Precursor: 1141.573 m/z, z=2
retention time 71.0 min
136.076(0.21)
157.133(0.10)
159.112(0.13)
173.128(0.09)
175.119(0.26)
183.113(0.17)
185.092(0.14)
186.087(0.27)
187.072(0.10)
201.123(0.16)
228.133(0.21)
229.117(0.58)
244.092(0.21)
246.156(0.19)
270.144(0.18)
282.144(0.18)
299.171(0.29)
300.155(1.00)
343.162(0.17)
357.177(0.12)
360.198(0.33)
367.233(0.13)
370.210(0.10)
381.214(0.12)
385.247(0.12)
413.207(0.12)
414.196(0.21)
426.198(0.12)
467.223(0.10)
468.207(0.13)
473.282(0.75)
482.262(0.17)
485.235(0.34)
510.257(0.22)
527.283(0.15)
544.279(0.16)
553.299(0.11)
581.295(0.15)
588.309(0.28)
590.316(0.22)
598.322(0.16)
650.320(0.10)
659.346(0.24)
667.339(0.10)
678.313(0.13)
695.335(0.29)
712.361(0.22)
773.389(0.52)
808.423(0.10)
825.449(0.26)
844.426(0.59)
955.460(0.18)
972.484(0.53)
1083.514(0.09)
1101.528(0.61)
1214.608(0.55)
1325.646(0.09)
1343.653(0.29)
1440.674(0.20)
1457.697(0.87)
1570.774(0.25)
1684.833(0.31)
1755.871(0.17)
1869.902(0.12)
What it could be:
1) IDALNANINELEQANADLNAR (confidence 99%)
Mods: none
Molecular formula: C94H156N30O36
Calculated monoisotopic mass: 2281.1299 Da
Matched intensity: 80%
Protein match: Lamin Dm0 (Lam, P08928)
Protein positions: 322-342
Taxon: Drosophila melanogaster
Order not shown by the fragments: I1-D2
Annotated peaks:
136.076(0.21) [unassigned]
157.133(0.10) [unassigned]
159.112(0.13) [unassigned]
173.128(0.09) [unassigned]
175.119(0.26) [y1]
183.113(0.17) [unassigned]
185.092(0.14) [unassigned]
186.087(0.27) [internal-NA]
187.072(0.10) [internal-DA]
201.123(0.16) [a2]
228.133(0.21) [internal-LN]
229.117(0.58) [b2]
244.092(0.21) [internal-NE]
246.156(0.19) [y2]
270.144(0.18) [unassigned]
282.144(0.18) [b3-H2O]
299.171(0.29) [internal-ALN]
300.155(1.00) [b3]
343.162(0.17) [internal-DLN]
357.177(0.12) [internal-INE]
360.198(0.33) [y3]
367.233(0.13) [unassigned]
370.210(0.10) [internal-ALNA]
381.214(0.12) [unassigned]
385.247(0.12) [unassigned]
413.207(0.12) [unassigned]
414.196(0.21) [internal-DALN]
426.198(0.12) [unassigned]
467.223(0.10) [unassigned]
468.207(0.13) [unassigned]
473.282(0.75) [y4]
482.262(0.17) [unassigned]
485.235(0.34) [unassigned]
510.257(0.22) [b5-NH3]
527.283(0.15) [b5]
544.279(0.16) [unassigned]
553.299(0.11) [unassigned]
581.295(0.15) [b6-NH3]
588.309(0.28) [y5]
590.316(0.22) [unassigned]
598.322(0.16) [b6]
650.320(0.10) [unassigned]
659.346(0.24) [y6]
667.339(0.10) [unassigned]
678.313(0.13) [unassigned]
695.335(0.29) [b7-NH3]
712.361(0.22) [b7]
773.389(0.52) [y7]
808.423(0.10) [b8-NH3]
825.449(0.26) [b8]
844.426(0.59) [y8]
955.460(0.18) [y9-NH3]
972.484(0.53) [y9]
1083.514(0.09) [y10-H2O]
1101.528(0.61) [y10]
1214.608(0.55) [y11]
1325.646(0.09) [y12-H2O]
1343.653(0.29) [y12]
1440.674(0.20) [y13-NH3]
1457.697(0.87) [y13]
1570.774(0.25) [y14]
1684.833(0.31) [y15]
1755.871(0.17) [y16]
1869.902(0.12) [y17]

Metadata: Sample origin: Drosophila melanogaster. Proteolysis: trypsin. MS instrument: Q Exactive | fragmentation: HCD.